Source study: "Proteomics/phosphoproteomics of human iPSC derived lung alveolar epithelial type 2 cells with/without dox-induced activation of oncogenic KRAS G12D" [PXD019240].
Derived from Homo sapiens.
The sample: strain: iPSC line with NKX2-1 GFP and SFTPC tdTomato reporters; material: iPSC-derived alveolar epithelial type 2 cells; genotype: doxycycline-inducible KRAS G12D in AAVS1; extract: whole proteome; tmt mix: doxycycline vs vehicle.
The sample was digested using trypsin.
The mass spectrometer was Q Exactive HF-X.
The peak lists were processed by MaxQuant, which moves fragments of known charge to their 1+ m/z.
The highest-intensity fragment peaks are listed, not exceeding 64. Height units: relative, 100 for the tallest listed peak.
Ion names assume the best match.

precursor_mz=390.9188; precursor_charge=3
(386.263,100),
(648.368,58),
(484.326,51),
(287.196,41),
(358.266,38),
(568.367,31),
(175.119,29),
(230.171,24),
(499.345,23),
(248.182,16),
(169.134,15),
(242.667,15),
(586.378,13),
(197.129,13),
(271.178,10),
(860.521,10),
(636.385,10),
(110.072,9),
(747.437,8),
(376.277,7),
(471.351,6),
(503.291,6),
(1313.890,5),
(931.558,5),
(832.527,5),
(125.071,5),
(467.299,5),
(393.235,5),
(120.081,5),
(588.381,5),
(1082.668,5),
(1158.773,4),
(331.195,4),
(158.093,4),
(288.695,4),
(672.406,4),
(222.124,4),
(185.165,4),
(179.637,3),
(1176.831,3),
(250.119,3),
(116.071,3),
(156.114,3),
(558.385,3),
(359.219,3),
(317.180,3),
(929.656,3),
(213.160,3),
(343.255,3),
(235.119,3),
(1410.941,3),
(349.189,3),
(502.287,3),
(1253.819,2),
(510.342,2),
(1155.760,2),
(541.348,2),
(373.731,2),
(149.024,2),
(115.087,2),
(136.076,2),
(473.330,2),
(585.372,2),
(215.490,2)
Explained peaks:
y(1)+ +R 175.119
y(4)+ +PVI 484.326
y(4)++ 242.667
y(5)+ +T 585.372
y(6)+ +S 672.406
b(1)+ +[TMT6plex]-G 287.196
b(2)+ +V 386.263
b(3)+ +I 499.345
b(4)+ +S 586.378
y(1)-NH3+ 158.093
y(2)-NH3+ 271.178
y(4)-NH3+ 467.299
b(4)-H2O+ 568.367
a(2)+ 358.266
a(3)+ 471.351
a(4)+ 558.385
int(PV-CO) 169.134
int(VI-CO) 185.165
int(PV) 197.129
int(VI) 213.160
cleaved tag 230.171
Proposed peptide: [TMT6plex]-GVISTPVIR [confident, 99%]
Chemical formula: C50[13C]4H96N13[15N]O14
Theoretical neutral mass: 1169.7335 Da
Mass error: +0.9 ppm
Share of listed intensity explained: 64%
Cleavages seen: 6 of 8
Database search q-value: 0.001
Source protein: Constitutive coactivator of PPAR-gamma-like protein 1 (FAM120A, Q9NZB2)
Species: Homo sapiens
Observed mass: 1169.735 Da
Order not fixed by the main ion series: P6-I8